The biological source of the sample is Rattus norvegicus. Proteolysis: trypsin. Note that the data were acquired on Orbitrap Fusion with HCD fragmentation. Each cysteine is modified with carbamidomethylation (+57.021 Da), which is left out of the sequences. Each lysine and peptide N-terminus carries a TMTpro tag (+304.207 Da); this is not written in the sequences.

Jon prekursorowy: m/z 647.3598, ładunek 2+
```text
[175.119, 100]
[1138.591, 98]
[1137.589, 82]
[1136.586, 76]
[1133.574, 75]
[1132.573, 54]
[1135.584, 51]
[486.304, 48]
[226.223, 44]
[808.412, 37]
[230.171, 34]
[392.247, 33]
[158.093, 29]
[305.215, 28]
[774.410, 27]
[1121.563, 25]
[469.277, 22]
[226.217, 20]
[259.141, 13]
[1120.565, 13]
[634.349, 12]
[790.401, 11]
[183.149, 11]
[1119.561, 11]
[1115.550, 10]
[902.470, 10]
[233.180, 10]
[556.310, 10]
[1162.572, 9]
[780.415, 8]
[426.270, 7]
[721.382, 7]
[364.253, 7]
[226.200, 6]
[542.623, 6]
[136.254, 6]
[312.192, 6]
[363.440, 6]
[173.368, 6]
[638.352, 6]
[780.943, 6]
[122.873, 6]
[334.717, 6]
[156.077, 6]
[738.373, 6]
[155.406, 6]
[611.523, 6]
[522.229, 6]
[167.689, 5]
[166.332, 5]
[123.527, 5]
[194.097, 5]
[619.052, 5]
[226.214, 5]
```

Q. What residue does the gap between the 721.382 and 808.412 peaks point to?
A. The gap comes to 87.030. The residue that fits is serine (S), residue mass 87.032.

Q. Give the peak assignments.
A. 158.093: y1-NH3, 175.119: y1, 259.141: y2-NH3, 305.215: tag ion, 312.192: int PLT, 364.253: a1, 392.247: b1, 469.277: y4-NH3, 486.304: y4, 556.310: y5-NH3, 634.349: b4, 638.352: prec-H2O 2+, 721.382: b5, 774.410: y8, 780.415: a6, 790.401: b6-H2O, 808.412: b6, 902.470: y9

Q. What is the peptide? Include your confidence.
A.
1. SQGGSSPLTR (confidence 0.99)

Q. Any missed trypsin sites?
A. It has none.

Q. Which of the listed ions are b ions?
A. b1, b4, b5 and b6.

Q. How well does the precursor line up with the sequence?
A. The m/z calculates to 647.3577, so the error is +3.2 ppm.